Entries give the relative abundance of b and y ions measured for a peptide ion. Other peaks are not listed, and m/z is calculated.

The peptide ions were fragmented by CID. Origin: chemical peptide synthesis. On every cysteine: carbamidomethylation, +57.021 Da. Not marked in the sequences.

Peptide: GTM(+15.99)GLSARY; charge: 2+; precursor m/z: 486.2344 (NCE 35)
159.0764	2	b2
182.0812	7	y1
306.1118	6	b3
338.1823	10	y2
363.1333	5	b4
395.6974	22	b8++
407.1998	100	y7++
409.2194	25	y3
457.7237	30	y8++
476.2173	20	b5
496.2514	78	y4
563.2494	7	b6
609.3355	11	y5
634.2865	3	b7
666.3569	56	y6
790.3876	16	b8
813.3923	10	y7

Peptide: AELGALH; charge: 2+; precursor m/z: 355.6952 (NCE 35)
156.0768	2	y1
201.0870	54	b2
255.6554	3	y5++
269.1608	3	y2
314.1711	16	b3
320.1767	2	y6++
340.1979	2	y3
371.1925	1	b4
397.2194	33	y4
510.3035	100	y5

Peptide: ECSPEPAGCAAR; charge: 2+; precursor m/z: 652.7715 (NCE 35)
246.1561	3	y2
290.0805	5	b2
317.1932	6	y3
351.6712	2	y7++
377.1125	6	b3
464.7189	35	y9++
477.2238	6	y4
508.2349	16	y10++
534.2453	27	y5
588.2502	2	y11++
603.2079	5	b5
605.2824	4	y6
702.3351	100	y7
771.2978	2	b7
831.3777	3	y8
928.4305	25	y9
1015.4626	13	y10
1130.4241	1	b11

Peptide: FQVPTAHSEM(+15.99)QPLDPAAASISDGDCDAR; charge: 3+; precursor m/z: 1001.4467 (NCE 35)
361.1830	3	y3
375.2027	5	b3
434.7192	2	b8++
472.2554	1	b4
521.2137	10	y4
548.2222	1	y10++
573.3031	3	b5
583.7408	2	y11++
619.2593	3	y12++
636.2406	6	y5
636.7875	8	b11++
644.3402	3	b6
685.3139	5	b12++
693.2621	26	y6
703.3043	42	y14++
741.8559	19	b13++
760.8177	3	y15++
781.3992	6	b7
799.3694	86	b14++
808.2890	29	y7
817.3597	3	y16++
847.8958	6	b15++
865.8862	32	y17++
868.4312	4	b8
883.4143	39	b16++
895.3210	100	y8
918.9329	43	b17++
954.4515	72	b18++
1008.4051	9	y9
1054.5095	37	b20++
1095.4371	47	y10
1098.0255	14	b21++
1111.4705	2	y21++
1144.5092	7	b10
1155.5389	17	b22++
1166.4742	33	y11
1179.9999	1	y22++
1184.0497	6	b23++
1215.5184	2	y23++
1237.5114	20	y12
1241.5632	6	b24++
1272.5677	32	b11
1308.5485	6	y13
1314.5687	20	y25++
1364.1029	3	y26++
1369.6205	3	b12
1379.0920	5	b26++
1405.6012	57	y14
1414.6106	4	b27++
1428.1322	1	y27++
1482.7046	10	b13
1520.6282	12	y15
1597.7316	27	b14
1633.7123	1	y16
1730.7650	1	y17

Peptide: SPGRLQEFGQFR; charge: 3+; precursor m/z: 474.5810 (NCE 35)
185.0921	4	b2
242.1135	3	b3
320.1823	7	b6++
322.1874	5	y2
327.6715	14	y5++
384.7036	24	b7++
392.1928	1	y6++
398.2146	3	b4
450.2459	8	y3
456.2221	7	y7++
458.2378	27	b8++
507.2674	41	y4
511.2987	2	b5
512.7642	1	y8++
550.7778	2	b10++
590.8147	2	y9++
619.3254	100	y10++
639.3573	5	b6
654.3358	23	y5
667.8518	12	y11++
768.3999	7	b7
783.3784	12	y6

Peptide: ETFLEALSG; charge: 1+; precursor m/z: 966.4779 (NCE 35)
491.2500	2	b4
589.3192	1	y6
620.2926	4	b5
691.3297	16	b6
736.3876	1	y7
804.4138	56	b7
891.4458	100	b8

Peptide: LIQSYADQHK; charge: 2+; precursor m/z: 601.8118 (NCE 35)
227.1754	15	b2
284.1717	6	y2
355.2340	17	b3
381.1825	2	y6++
412.2303	20	y3
424.6985	6	y7++
442.2660	6	b4
488.7278	86	y8++
527.2573	26	y4
528.7591	6	b9++
545.2698	20	y9++
676.3665	5	b6
761.3577	42	y6
791.3934	12	b7
848.3897	100	y7
919.4520	3	b8
976.4483	54	y8
1056.5109	11	b9

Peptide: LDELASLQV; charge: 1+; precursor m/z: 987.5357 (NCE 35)
358.1609	3	b3
471.2449	6	b4
517.2980	3	y5
542.2820	8	b5
629.3141	3	b6
742.3981	25	b7
759.4247	5	y7
870.4567	100	b8

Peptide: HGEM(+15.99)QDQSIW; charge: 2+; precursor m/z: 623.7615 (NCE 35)
205.0972	27	y1
318.1812	5	y2
405.2133	5	y3
421.6585	3	b7++
465.1745	7	b8++
471.1656	3	b4
521.7166	24	b9++
533.2719	3	y4
599.2242	3	b5
648.2988	1	y5
714.2512	3	b6
776.3574	1	y6
842.3098	14	b7
929.3418	12	b8
1042.4258	100	b9

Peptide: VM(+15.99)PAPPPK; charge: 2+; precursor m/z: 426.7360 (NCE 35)
247.1111	21	b2
303.6841	2	y6++
377.2018	4	y7++
415.2010	2	b4
438.2711	4	y4
606.3610	100	y6

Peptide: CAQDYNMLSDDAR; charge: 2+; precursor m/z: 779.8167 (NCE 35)
232.0750	5	b2
246.1561	14	y2
360.1336	17	b3
361.1830	10	y3
475.1606	16	b4
476.2100	22	y4
563.2420	100	y5
600.2535	2	y10++
638.2239	24	b5
664.2828	28	y11++
676.3260	64	y6
699.8013	4	y12++
752.2668	23	b6
807.3665	41	y7
883.3073	20	b7
921.4095	81	y8
996.3914	28	b8
1083.4233	9	b9
1084.4728	40	y9
1198.4503	6	b10
1199.4998	57	y10
1313.4773	11	b11
1327.5583	27	y11
1384.5144	5	b12